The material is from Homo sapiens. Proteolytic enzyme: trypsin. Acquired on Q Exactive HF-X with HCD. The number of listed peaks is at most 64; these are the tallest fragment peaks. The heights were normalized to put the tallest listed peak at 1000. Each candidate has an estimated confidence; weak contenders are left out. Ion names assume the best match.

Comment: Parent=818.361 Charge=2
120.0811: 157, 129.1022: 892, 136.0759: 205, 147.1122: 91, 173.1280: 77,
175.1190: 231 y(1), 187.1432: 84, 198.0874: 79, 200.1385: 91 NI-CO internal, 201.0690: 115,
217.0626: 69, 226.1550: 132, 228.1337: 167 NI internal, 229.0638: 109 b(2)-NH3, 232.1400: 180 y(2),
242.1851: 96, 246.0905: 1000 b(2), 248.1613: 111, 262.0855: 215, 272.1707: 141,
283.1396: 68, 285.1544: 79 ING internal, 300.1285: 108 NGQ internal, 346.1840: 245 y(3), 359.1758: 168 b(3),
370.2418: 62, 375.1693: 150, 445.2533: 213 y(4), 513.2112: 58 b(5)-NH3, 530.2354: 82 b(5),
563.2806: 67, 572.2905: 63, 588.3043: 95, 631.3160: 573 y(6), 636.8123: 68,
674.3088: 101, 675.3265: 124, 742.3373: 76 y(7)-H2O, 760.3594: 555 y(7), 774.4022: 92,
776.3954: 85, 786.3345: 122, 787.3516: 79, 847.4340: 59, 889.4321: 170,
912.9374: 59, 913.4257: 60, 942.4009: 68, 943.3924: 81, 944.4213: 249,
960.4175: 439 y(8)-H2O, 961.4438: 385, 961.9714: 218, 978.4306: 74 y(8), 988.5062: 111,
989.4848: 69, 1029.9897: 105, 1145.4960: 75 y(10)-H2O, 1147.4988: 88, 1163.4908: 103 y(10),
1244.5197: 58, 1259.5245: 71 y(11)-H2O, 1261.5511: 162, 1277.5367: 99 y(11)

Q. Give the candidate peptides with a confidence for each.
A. MNINGQW[Dioxidation]EGEVNGR
Conf.: fairly confident, 90%

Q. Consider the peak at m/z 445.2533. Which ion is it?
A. You are looking at y(4) at m/z 445.2533, which corresponds to the last 4 residues (VNGR), charge 1+.